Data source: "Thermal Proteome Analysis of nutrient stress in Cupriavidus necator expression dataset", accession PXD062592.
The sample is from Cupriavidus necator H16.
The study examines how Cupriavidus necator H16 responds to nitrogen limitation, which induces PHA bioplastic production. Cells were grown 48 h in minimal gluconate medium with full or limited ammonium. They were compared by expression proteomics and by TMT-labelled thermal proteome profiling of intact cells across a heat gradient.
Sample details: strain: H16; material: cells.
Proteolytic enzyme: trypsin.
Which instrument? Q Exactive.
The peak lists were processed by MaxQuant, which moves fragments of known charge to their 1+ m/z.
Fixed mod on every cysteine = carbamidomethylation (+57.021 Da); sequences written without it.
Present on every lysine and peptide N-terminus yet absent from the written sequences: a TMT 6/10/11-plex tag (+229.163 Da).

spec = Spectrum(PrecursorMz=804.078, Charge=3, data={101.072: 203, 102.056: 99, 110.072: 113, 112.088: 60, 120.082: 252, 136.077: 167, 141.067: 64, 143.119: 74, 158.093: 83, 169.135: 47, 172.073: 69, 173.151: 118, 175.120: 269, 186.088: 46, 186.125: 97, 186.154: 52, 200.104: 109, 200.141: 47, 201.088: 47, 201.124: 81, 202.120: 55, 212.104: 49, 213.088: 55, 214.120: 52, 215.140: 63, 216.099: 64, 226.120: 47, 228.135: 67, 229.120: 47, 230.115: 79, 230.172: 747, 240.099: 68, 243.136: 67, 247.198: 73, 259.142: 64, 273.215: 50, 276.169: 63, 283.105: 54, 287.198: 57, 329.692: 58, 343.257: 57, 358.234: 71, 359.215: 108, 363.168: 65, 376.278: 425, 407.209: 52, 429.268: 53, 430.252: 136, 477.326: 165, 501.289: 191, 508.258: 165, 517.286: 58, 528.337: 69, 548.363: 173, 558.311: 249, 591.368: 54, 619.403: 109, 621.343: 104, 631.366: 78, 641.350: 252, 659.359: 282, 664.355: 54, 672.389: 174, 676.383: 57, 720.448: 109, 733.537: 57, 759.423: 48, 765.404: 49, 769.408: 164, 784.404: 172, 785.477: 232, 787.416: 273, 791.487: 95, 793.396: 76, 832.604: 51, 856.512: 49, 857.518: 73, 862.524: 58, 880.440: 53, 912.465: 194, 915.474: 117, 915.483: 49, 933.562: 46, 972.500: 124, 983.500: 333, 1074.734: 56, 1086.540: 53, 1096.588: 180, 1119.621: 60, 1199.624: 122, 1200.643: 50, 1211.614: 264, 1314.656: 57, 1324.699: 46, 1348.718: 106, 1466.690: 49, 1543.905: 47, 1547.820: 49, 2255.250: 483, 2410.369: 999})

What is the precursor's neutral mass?
2409.212 Da, from (m/z − 1.00728) × 3.

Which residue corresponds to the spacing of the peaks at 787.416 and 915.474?
The distance between the peaks is 128.058, which fits the residue mass of glutamine (Q), 128.059.

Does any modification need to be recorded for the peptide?
No, none.

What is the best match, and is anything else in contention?
EAAGTQQGNLDIAQYITMTR
Est. probability: 0.99
Not ruled out: none close

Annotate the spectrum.
mz,ion
230.172,intact tag
983.500,y8
659.359,b5
787.416,b6
175.120,y1
1211.614,y10
641.350,b5-H2O
558.311,b4
101.072,imm(Q)
912.465,y7
501.289,b3
1096.588,y9
784.404,y6
136.077,imm(Y)
508.258,y4
769.408,b6-H2O
430.252,b2
972.500,b8
1199.624,b10
915.474,b7
200.104,int(AAG)
359.215,b1
621.343,y5
102.056,imm(E)
158.093,y1-NH3
230.115,int(AGT)
631.366,a5
363.168,int(AQY)
259.142,y2-NH3
276.169,y2
112.088,imm(R-NH3)
1314.656,b11
1086.540,b9
407.209,y3
212.104,int(AGT-H2O)
759.423,a6
1324.699,y11

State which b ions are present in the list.
b1, b2, b3, b4, b5, b6, b7, b8, b9, b10 and b11.

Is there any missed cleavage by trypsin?
No, none.